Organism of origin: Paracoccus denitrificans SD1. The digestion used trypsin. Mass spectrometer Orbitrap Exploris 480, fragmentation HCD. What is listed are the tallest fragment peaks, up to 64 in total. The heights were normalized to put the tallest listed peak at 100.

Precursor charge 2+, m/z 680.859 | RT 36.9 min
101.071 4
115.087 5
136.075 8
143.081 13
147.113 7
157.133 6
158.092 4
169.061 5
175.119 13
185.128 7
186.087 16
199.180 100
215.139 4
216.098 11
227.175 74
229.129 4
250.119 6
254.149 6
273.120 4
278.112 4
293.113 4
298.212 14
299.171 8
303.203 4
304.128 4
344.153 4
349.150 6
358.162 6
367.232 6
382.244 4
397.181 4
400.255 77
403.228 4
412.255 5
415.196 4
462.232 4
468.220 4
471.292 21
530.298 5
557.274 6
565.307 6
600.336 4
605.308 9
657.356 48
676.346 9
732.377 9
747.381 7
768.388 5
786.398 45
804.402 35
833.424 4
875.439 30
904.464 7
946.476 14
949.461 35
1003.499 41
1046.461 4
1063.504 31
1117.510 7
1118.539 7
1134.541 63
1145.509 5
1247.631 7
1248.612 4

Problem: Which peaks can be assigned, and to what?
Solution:
147.113 y1 +K
303.203 y3 +GV
400.255 y4 +P
471.292 y5 +A
600.336 y6 +E
657.356 y7 +G
786.398 y8 +E
949.461 y9 +Y
1063.504 y10 +N
1134.541 y11 +A
1247.631 y12 +L
227.175 b2 +IL
298.212 b3 +A
412.255 b4 +N
382.244 y4-H2O
768.388 y8-H2O
1117.510 y11-NH3
199.180 a2
157.133 LA-CO internal
158.092 AN-CO internal
185.128 LA internal
186.087 AN internal
250.119 NY-CO internal
254.149 PGV internal
278.112 NY internal
293.113 YE internal
299.171 LAN internal
349.150 ANY internal
462.232 LANY internal
136.075 imm Y

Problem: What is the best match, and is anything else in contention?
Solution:
1. ILANYEGEAPGVK (almost certain)

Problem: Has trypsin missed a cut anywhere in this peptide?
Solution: No, none.

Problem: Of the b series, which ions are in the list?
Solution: b2, b3 and b4.

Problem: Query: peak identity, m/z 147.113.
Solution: The ion y1 gives the peak at m/z 147.113; it corresponds to the last residue (K), charge 1+.

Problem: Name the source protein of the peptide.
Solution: fructose-bisphosphate aldolase (Pden_1920, A1B3C0), residues 10 to 22.